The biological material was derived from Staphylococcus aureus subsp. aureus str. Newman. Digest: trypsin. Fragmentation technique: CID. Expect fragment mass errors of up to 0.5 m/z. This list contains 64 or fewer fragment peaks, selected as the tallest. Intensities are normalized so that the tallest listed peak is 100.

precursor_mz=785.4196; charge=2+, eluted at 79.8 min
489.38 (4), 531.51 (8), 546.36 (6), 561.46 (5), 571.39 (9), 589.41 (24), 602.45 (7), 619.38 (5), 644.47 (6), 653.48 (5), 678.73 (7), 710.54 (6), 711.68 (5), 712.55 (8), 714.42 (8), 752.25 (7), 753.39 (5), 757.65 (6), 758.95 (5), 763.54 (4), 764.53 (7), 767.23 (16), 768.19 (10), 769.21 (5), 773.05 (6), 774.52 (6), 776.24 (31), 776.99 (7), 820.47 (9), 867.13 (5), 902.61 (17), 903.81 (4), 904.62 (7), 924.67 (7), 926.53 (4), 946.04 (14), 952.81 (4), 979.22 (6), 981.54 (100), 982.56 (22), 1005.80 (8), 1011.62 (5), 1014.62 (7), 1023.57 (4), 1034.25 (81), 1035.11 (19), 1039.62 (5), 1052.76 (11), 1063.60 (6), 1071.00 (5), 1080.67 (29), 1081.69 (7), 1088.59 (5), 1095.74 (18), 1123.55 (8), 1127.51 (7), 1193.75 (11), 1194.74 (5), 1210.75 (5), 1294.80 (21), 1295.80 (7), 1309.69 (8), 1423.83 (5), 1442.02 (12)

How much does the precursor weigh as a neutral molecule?
1568.825 Da. Working: subtract the proton mass 1.00728 from the m/z, then multiply by 2.

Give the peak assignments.
mz,ion
981.54,y8
1080.67,y9
1193.75,y10
1294.80,y11
1442.02,y12
589.41,b5
1088.59,b9
1063.60,y9-NH3
571.39,b5-H2O
561.46,a5
712.55,b12 2+ or y12-H2O 2+
776.24,parent-H2O 2+
982.56,y8 M+1
1081.69,y9 M+1
1194.74,y10 M+1
1295.80,y11 M+1

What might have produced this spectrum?
KFTIVPSWETYAK
Estimated confidence: 0.99